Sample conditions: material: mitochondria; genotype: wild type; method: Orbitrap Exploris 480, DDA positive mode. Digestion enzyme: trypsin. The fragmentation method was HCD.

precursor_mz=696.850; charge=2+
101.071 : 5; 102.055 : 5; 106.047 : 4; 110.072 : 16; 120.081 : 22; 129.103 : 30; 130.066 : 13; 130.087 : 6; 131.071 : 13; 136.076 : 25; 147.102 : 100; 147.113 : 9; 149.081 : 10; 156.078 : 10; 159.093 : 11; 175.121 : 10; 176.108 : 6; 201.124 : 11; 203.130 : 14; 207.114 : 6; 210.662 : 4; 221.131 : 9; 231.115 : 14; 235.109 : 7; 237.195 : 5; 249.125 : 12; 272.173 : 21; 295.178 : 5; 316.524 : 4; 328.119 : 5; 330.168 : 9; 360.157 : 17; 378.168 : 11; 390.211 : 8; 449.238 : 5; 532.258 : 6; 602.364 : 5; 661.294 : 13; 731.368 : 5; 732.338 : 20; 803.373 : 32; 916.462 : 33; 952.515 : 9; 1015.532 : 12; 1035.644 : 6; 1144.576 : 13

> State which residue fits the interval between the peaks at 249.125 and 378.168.
Delta = 129.043; match: glutamate (E) (residue mass 129.043).

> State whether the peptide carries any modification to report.
No, nothing to report.

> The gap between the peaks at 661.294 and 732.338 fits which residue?
The interval measures 71.044 and matches alanine (A), residue mass 71.037.

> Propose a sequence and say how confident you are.
FTEVLAAEMEPR, 0.99

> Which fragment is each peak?
* 175.121 = y1
* 272.173 = y2
* 532.258 = y4
* 661.294 = y5
* 732.338 = y6
* 803.373 = y7
* 916.462 = y8
* 1015.532 = y9
* 1144.576 = y10
* 249.125 = b2
* 378.168 = b3
* 231.115 = b2-H2O
* 360.157 = b3-H2O
* 221.131 = a2
* 330.168 = internal-TEV
* 102.055 = immonium E
* 120.081 = immonium F

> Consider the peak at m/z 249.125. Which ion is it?
The peak at m/z 249.125 belongs to b2, i.e. the first 2 residues (FT), charge 1+.

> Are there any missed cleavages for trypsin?
None present.

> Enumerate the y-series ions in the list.
y1, y2, y4, y5, y6, y7, y8, y9 and y10.

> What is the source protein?
3-oxoacyl-[acyl-carrier-protein] reductase (OAR1, P35731), residues 208 to 219.